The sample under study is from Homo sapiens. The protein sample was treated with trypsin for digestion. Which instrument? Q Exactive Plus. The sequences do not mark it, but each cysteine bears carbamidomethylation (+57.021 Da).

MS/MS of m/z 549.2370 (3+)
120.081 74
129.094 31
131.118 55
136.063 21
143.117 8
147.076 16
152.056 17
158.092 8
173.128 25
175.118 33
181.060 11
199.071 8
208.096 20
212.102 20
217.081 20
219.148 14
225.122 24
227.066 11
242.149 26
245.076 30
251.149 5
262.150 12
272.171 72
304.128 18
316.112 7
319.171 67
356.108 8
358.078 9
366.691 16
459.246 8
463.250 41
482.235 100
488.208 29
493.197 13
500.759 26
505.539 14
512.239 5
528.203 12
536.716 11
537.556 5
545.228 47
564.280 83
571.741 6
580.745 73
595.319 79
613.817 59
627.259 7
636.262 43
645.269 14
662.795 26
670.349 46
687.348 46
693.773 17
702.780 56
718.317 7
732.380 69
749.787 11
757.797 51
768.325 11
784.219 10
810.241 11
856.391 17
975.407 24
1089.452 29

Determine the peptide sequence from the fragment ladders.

Precursor (3+) at m/z 549.2370: neutral mass 1644.689 Da.

We read the y series from the C-terminus, starting from water plus a proton (19.018):
y1 175.118: +156.100 = R
y2 262.150: +87.032 = S
y3 319.171: +57.021 = G
y4 482.235: +163.064 = Y
y5 595.319: +113.084 = L/I
y6 732.380: +137.061 = H
y7 975.407: +243.027 = Y(+79.97)
y8 1089.452: +114.045 = N
Taking the last y ion from MH+ leaves 556.24 = an unread stretch

These steps get as far as (556.24 Da)NY[Phospho]HLYGSR, leaving the gaps open. L is written for L/I.

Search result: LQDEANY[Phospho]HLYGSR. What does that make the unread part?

LQDEA accounts for the 556.24 gap (calc. 556.249).
Peptide mass: 1644.693 Da (calculated).

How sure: confident
Labelled peaks:
| m/z | ion |
|---|---|
| 158.09 | y1-NH3 |
| 175.12 | y1 |
| 217.08 | int. DE-CO |
| 225.12 | b2-NH3 |
| 227.07 | int. DE-H2O |
| 242.15 | b2 |
| 245.08 | int. DE |
| 251.15 | int. HL |
| 262.15 | y2 |
| 316.11 | int. DEA |
| 319.17 | y3 |
| 358.08 | int. NY[Phospho] |
| 366.69 | y6^2 |
| 482.24 | y4 |
| 488.21 | y7^2 |
| 536.72 | y8-NH3^2 |
| 545.23 | y8^2 |
| 571.74 | y9-H2O^2 |
| 580.75 | y9^2 |
| 595.32 | y5 |
| 636.26 | y10-H2O^2 |
| 645.27 | y10^2 |
| 693.77 | y11-H2O^2 |
| 702.78 | y11^2 |
| 732.38 | y6 |
| 757.80 | y12-H2O^2 |
| 975.41 | y7 |
| 1089.45 | y8 |